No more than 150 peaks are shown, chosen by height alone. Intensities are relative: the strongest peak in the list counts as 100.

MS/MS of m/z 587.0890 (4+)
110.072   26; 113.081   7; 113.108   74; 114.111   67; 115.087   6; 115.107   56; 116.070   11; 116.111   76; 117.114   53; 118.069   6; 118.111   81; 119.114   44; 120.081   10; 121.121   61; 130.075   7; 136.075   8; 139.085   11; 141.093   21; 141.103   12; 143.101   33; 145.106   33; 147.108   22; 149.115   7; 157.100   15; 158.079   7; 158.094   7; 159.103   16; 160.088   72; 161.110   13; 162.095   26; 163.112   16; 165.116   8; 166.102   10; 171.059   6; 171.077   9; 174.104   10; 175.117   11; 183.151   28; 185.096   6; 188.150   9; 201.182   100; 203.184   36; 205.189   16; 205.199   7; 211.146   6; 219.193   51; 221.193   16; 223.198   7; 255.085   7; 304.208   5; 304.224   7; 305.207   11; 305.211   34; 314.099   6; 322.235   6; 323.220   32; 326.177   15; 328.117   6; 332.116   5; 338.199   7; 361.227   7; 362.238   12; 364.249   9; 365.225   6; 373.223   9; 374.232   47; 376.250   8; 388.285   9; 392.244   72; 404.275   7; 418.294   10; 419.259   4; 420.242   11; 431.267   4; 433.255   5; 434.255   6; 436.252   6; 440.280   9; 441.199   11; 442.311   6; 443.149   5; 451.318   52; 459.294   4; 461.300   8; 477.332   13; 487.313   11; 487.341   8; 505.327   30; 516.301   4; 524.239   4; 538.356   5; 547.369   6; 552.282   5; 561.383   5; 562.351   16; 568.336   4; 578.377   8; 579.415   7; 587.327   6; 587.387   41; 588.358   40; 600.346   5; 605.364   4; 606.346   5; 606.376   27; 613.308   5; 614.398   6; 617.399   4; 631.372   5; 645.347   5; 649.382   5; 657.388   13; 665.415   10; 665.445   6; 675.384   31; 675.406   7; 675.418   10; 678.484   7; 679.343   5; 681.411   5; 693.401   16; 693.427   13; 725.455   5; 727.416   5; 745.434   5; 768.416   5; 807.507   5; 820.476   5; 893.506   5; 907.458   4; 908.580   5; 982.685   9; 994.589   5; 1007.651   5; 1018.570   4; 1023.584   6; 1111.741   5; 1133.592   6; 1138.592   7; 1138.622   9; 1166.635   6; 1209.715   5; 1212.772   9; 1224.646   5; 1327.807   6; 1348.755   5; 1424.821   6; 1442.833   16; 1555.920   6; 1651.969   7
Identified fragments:
ion	m/z
tag reporter	118.11
tag reporter	116.11
tag reporter	113.11
b1	392.24
tag reporter	114.11
tag reporter	121.12
tag reporter	115.11
tag reporter	117.11
y1	451.32
tag reporter	119.11
cleaved tag	305.21
b2	505.33
b3	606.38
b4	693.40
y7	1442.83
a2	477.33
int PLDD	441.20
b2-H2O	487.31
a4	665.42
a1	364.25
y5	1212.77
y3	982.69
a3	578.38
b4-H2O	675.41
y7-H2O	1424.82
y6	1327.81
y2++	442.31
y8	1555.92
b8	1133.59
y4-H2O++	547.37
y4	1111.74
b7	1018.57
Matches:
- [iTRAQ8plex]-SLTSPLDDTEVK[iTRAQ8plex]K[iTRAQ8plex], probability 90%
Modified residues: an iTRAQ 8-plex tag on the N-terminus, an iTRAQ 8-plex tag on K12 and an iTRAQ 8-plex tag on K13 | Chemical formula: C82[13C]21H177N24[15N]3O33 | Theoretical neutral mass: 2344.3618 Da | Precursor mass error: -14.9 ppm | Intensity explained: 39% | Backbone bonds with an ion: 12 of 12 | From protein: Vesicle-associated membrane protein-associated protein B (Vapb, Q9QY76) | Organism: Mus musculus | Measured neutral mass: 2344.327 Da | Stretches of unproven order: none

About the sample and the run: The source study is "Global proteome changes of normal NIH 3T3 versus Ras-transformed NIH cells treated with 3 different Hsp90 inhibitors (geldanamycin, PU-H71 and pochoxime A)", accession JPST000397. The sample material stems from Mus musculus. Experimental condition: material: cultured fibroblast cells; time: 24 h treatment; medium: DMEM with 10% fetal bovine serum; mixed in run: normal NIH-3T3 and Ras-transformed NIH-3T3 cells treated with vehicle (DMSO), geldanamycin, PU-H71 or pochoxime A. Digest: trypsin. Mass spectrometer used: TripleTOF 5600.